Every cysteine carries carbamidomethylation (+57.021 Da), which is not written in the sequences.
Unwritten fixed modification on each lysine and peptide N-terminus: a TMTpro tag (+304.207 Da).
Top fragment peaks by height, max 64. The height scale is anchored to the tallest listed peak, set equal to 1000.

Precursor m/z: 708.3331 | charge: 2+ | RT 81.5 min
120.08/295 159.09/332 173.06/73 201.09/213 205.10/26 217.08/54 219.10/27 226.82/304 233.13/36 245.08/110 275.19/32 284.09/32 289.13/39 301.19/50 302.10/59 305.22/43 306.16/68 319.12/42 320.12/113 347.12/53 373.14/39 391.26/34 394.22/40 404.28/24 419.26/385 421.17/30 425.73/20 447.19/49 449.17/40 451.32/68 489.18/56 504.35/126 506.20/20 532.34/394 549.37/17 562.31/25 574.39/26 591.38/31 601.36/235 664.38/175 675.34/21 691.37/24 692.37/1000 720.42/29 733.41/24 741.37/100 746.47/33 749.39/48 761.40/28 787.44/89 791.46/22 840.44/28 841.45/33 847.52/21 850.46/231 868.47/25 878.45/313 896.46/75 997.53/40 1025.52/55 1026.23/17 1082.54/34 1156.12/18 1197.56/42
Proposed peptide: NICWFGDEA, 99%
Molecular formula: C57[13C]7H91N13[15N]2O19S; Precursor error: +0.3 ppm; Explained intensity: 71%; Bond coverage: 7 of 8; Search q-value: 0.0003
Ions assigned: 120.08 [immonium F], 159.09 [immonium W], 173.06 [int GD], 201.09 [y2-H2O+], 205.10 [int FG], 217.08 [int DE-CO], 219.10 [y2+], 245.08 [int DE], 284.09 [int GDE-H2O], 302.10 [int GDE], 305.22 [cleaved tag], 319.12 [int CW-CO], 320.12 [int FGD], 347.12 [int CW], 373.14 [y4-H2O+], 391.26 [a1+], 419.26 [b1+], 449.17 [int FGDE], 504.35 [a2+], 506.20 [int WFGD], 532.34 [b2+], 664.38 [a3+], 675.34 [b3-NH3+], 692.37 [b3+], 850.46 [a4+], 878.45 [b4+], 997.53 [a5+], 1025.52 [b5+], 1082.54 [b6+], 1197.56 [b7+]

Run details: Enzyme used for proteolysis: trypsin. Measured on Orbitrap Fusion Lumos.